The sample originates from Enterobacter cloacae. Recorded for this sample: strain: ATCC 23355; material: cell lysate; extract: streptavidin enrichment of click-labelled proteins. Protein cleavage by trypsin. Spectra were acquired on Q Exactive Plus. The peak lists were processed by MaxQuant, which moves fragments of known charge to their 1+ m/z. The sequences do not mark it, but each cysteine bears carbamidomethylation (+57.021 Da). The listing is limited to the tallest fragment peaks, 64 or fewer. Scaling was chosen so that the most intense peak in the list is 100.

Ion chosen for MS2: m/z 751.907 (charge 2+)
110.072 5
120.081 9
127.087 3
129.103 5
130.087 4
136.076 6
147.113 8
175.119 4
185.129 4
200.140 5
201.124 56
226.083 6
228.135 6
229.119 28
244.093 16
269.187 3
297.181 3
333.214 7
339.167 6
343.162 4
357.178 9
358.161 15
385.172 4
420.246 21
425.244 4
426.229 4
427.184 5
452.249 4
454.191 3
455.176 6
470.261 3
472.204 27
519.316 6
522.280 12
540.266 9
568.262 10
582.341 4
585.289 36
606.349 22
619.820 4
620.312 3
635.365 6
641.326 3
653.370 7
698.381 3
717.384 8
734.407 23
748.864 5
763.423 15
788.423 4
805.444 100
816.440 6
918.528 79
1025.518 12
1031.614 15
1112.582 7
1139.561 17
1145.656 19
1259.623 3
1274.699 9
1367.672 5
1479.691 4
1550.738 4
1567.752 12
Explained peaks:
mz,ion
147.113,y1 +K
333.214,y3 +SV
420.246,y4 +S
519.316,y5 +V
606.349,y6 +S
734.407,y7 +Q
805.444,y8 +A
918.528,y9 +I
1031.614,y10 +L
1145.656,y11 +N
1274.699,y12 +E
229.119,b2 +DI
358.161,b3 +E
472.204,b4 +N
585.289,b5 +L
698.381,b6 +I
129.103,y1-H2O
130.087,y1-NH3
717.384,y7-NH3
788.423,y8-NH3
454.191,b4-H2O
455.176,b4-NH3
568.262,b5-NH3
201.124,a2
185.129,int. IA
200.140,int. NL-CO
226.083,int. EN-H2O
228.135,int. NL
244.093,int. EN
339.167,int. IEN-H2O
357.178,int. IEN
470.261,int. IENL
Peptide matches:
#1 DIENLIAQSVSSVK - 99%
Mods: none | Theoretical neutral mass: 1501.7988 Da | Matched intensity: 74% | Bond coverage: 11 of 13 | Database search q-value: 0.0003 | Order taken from the database: D1-I2, S12-V13